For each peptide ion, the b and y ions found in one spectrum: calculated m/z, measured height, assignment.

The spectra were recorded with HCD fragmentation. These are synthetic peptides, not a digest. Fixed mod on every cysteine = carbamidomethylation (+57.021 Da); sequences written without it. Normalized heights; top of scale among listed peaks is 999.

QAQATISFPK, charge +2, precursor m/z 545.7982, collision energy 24
147.113/586 y1
200.103/413 b2
244.166/760 y2
328.162/195 b3
391.234/304 y3
446.250/109 y8 2+
478.266/630 y4
481.769/109 y9 2+
500.246/22 b5
591.350/673 y5
613.330/22 b6
692.398/890 y6
763.435/999 y7
891.493/543 y8
962.531/195 y9

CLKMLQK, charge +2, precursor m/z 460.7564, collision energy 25
147.113/959 y1
274.122/310 b2
275.171/170 y2
323.674/70 b5 2+
380.741/60 y6 2+
387.704/130 b6 2+
388.255/140 y3
402.217/60 b3
519.296/460 y4
533.257/230 b4
646.341/460 b5
647.391/999 y5
760.475/70 y6
774.400/539 b6

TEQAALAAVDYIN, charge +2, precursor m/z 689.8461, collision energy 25
133.061/999 y1
231.098/60 b2
246.145/549 y2
359.156/80 b3
409.208/50 y3
430.193/70 b4
501.230/180 b5
614.314/290 b6
623.304/150 y5
685.352/240 b7
694.341/110 y6
756.389/310 b8
765.378/70 y7
855.457/200 b9
878.462/30 y8
970.484/300 b10
1133.547/270 b11
1246.631/80 b12

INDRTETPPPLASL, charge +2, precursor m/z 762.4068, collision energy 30
132.102/110 y1
219.134/340 y2
228.134/20 b2
290.171/80 y3
415.704/20 b7 2+
464.230/380 b8 2+
499.262/40 b4
500.308/80 y5
512.757/999 b9 2+
561.283/699 b10 2+
597.361/280 y6
600.310/20 b5
617.825/280 b11 2+
653.344/370 b12 2+
694.413/589 y7
696.859/90 b13 2+
729.353/210 b6
795.461/30 y8
830.400/949 b7
927.453/60 b8
1024.506/50 b9
1121.559/20 b10
1234.643/230 b11
1305.680/160 b12

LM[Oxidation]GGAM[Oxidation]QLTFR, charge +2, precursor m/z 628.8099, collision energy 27
175.119/110 y1
261.127/410 b2
318.148/50 b3
322.187/90 y2
375.170/20 b4
406.210/10 y6 2+
423.235/200 y3
446.207/40 b5
498.750/50 y9 2+
536.319/80 y4
572.268/380 y10 2+
593.242/20 b6
664.378/80 y5
721.301/20 b7
811.413/100 y6
834.385/30 b8
882.450/60 y7
939.472/100 y8
996.493/999 y9
1143.529/20 y10

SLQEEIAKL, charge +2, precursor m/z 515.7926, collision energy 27
132.102/90 y1
201.123/500 b2
260.197/310 y2
329.182/120 b3
331.234/280 y3
415.735/290 y7 2+
444.318/140 y4
450.245/20 b8 2+
458.225/60 b4
472.277/70 y8 2+
573.361/200 y5
587.267/100 b5
700.351/90 b6
702.403/559 y6
771.388/80 b7
830.462/999 y7